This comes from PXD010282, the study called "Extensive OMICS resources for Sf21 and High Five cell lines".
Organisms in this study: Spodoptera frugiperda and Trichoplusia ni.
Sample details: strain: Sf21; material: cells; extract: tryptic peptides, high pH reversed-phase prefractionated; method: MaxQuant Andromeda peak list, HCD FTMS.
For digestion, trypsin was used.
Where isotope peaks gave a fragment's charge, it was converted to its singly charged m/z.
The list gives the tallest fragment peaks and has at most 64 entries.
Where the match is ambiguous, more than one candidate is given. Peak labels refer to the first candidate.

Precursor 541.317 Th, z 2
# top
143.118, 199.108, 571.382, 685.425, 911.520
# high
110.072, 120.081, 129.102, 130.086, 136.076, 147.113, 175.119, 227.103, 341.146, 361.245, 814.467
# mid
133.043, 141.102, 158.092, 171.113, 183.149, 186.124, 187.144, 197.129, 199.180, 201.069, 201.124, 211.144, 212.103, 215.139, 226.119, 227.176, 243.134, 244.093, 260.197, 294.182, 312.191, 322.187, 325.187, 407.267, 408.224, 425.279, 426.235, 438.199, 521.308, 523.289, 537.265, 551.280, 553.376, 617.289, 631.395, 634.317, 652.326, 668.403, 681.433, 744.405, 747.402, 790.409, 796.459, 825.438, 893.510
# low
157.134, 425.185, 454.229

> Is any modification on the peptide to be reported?
Nope.

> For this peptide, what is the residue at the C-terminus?
Lysine [K].

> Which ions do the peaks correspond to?
y1 +K	147.11
y2 +L	260.20
y3 +T	361.25
y5 +PL	571.38
y6 +N	685.43
y7 +E	814.47
y8 +P	911.52
b2 +GL	171.11
y1-H2O	129.10
y1-NH3	130.09
y5-H2O	553.38
y6-NH3	668.40
y7-H2O	796.46
y8-H2O	893.51
a2	143.12
internal-LP-CO	183.15
internal-LT-CO	187.14
internal-LT-H2O	197.13
internal-PE-CO	199.11
internal-LP	211.14
internal-NP	212.10
internal-LT	215.14
internal-PE	227.10
internal-EN	244.09
internal-PLT-H2O	294.18
internal-PLT	312.19
internal-NPL	325.19
internal-PEN	341.15
internal-PLTL	425.28
internal-NPLT	426.24
internal-PENP	438.20
internal-LPEN	454.23
internal-PENPL	551.28
internal-PENPLT	652.33

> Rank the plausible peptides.
1) GLPENPLTLK [very high, 99%]